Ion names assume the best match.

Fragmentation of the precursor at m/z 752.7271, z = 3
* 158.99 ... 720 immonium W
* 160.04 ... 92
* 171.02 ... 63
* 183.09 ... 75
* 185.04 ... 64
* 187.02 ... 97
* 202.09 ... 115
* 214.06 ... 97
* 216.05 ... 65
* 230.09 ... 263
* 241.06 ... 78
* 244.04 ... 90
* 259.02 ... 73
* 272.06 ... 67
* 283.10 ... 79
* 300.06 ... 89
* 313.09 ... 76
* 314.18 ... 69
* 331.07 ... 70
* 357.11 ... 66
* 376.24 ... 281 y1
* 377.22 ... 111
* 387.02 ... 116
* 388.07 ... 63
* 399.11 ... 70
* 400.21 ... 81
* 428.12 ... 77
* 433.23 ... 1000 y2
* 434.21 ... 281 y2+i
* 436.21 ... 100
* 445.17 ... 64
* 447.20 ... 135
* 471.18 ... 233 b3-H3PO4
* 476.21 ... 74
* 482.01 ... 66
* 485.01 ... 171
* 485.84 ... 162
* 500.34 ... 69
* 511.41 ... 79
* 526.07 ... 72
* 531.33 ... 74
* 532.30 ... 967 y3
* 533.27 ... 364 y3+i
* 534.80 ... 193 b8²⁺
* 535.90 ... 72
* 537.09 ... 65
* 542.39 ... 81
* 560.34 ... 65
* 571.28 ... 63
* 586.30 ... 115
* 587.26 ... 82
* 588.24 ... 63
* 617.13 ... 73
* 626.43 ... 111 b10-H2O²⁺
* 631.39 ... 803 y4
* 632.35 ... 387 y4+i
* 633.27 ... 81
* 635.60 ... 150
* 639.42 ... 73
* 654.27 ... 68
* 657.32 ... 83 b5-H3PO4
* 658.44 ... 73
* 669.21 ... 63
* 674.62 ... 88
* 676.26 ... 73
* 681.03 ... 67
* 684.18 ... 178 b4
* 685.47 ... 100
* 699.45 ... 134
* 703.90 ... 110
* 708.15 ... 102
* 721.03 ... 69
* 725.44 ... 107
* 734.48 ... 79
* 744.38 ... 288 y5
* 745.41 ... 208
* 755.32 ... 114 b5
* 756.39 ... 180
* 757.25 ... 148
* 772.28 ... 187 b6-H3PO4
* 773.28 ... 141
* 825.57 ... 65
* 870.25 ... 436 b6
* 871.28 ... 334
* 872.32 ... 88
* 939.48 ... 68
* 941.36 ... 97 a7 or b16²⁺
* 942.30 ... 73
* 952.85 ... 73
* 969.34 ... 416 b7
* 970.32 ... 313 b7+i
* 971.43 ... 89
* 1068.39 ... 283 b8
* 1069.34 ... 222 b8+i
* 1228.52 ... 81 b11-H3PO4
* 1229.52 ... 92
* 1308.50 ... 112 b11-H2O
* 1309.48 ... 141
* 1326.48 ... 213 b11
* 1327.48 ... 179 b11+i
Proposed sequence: (+229.16)-SAT(+79.97)DADVVNSGWLVVGK(+229.16) 70%; (+229.16)-S(+79.97)ATDADVVNSGWLVVGK(+229.16) 30%
Protein match: Golgi-specific brefeldin A-resistance guanine nucleotide exchange factor 1 (GBF1, Q92538)
Residues: 1336-1352
Species: Homo sapiens

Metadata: Species: Homo sapiens. Experimental condition: material: liver biopsy; clinical group: chronic hepatitis C virus infection; treatment: before and after direct-acting antiviral therapy mixed in TMT plex. What were the spectra measured on? Orbitrap Fusion. Low-resolution MS/MS; allow 0.5 m/z on fragment masses.